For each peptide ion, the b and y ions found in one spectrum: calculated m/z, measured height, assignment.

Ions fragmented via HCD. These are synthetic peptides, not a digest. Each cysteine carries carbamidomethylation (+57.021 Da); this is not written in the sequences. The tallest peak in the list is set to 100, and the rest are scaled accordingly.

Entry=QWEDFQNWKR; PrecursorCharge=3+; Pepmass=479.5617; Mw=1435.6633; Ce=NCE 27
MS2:
175.1190  14 (y(1)); 245.1503  2 (y(3)^2+); 302.1717  10 (y(4)^2+)
303.2139  13 (y(2)); 315.1452  1 (b(2)); 366.2010  16 (y(5)^2+)
439.7352  64 (y(6)^2+); 489.2932  15 (y(3)); 497.2487  81 (y(7)^2+)
561.7700  100 (y(8)^2+); 603.3362  33 (y(4)); 654.8096  11 (y(9)^2+)
731.3947  13 (y(5)); 878.4631  3 (y(6)); 993.4901  2 (y(7))

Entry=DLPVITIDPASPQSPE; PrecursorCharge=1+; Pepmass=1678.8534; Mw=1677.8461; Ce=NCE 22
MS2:
425.2395  2 (b(4)); 538.3235  7 (b(5)); 557.2566  29 (y(5))
639.3712  10 (b(6)); 644.2886  17 (y(6)); 752.4553  9 (b(7))
812.3785  100 (y(8)); 867.4822  20 (b(8)); 927.4054  55 (y(9))
964.5350  2 (b(9)); 1035.5721  16 (b(10)); 1040.4895  9 (y(10))
1122.6041  70 (b(11)); 1141.5371  20 (y(11)); 1254.6212  10 (y(12))
1347.7155  12 (b(13)); 1434.7474  38 (b(14)); 1450.7424  13 (y(14))
1531.8003  1 (b(15)); 1563.8264  1 (y(15))

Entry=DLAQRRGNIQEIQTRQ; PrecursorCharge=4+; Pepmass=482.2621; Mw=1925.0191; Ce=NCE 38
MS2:
147.0764  20 (y(1)); 229.1183  8 (b(2)); 303.1775  6 (y(2))
342.1931  1 (b(9)^3+); 399.2225  3 (b(7)^2+); 404.2252  55 (y(3))
456.2439  37 (b(8)^2+); 512.7859  26 (b(9)^2+); 532.2838  100 (y(4))
576.8152  54 (b(10)^2+); 584.3151  8 (b(5)); 641.3365  74 (b(11)^2+)
645.3679  14 (y(5)); 774.4105  7 (y(6))